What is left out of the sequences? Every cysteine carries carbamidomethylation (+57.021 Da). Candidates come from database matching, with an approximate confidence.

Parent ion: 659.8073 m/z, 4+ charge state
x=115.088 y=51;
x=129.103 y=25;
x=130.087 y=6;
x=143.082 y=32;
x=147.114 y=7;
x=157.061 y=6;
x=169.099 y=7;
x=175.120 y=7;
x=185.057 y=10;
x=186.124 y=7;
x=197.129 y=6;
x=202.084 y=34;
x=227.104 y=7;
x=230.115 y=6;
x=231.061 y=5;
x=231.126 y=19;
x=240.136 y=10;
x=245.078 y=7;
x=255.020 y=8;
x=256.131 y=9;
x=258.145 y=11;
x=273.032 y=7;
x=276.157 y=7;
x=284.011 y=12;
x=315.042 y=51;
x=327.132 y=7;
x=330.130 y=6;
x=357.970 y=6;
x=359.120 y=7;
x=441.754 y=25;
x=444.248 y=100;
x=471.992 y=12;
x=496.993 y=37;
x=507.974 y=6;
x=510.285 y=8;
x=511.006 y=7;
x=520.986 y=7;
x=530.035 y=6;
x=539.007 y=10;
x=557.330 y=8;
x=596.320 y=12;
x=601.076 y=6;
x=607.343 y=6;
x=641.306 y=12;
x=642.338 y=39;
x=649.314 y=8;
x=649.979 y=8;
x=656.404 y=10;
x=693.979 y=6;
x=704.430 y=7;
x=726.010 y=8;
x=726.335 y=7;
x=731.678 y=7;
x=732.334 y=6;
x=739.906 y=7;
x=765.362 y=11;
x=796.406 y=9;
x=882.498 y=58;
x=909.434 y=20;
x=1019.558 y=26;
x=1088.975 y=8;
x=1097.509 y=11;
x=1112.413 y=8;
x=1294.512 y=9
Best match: AASNVN(deam)DEQDDEAEKHPEVLPAEK
Confidence: 0.40
Competing matches: AASN(deam)VNDEQDDEAEKHPEVLPAEK, 0.30; AASNVNDEQ(deam)DDEAEKHPEVLPAEK, 0.20
These differ only in where the modification sits.
Protein match: RalBP1-associated Eps domain-containing protein 1 (REPS1, Q96D71)
Taxon: Homo sapiens
Explained peaks (first sequence): 147.11 is y1 +K, 276.16 is y2 +E, 444.25 is y4 +PA, 557.33 is y5 +L, 656.40 is y6 +V, 882.50 is y8 +PE, 441.75 is y8^2+, 1019.56 is y9 +H, 510.29 is y9^2+, 796.41 is y14^2+, 1097.51 is y19^2+, 143.08 is b2 +AA, 230.12 is b3 +S, 129.10 is y1-H2O, 130.09 is y1-NH3, 258.15 is y2-H2O, 909.43 is y16-NH3^2+, 327.13 is b4-NH3, 115.09 is a2, 169.10 is internal PA, 202.08 is internal SN, 227.10 is internal PE, 231.06 is internal N(deam)D, 245.08 is internal DE, 330.13 is internal VN(deam)D, 359.12 is internal QDD

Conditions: Species sampled: Homo sapiens. Fragmentation technique: HCD.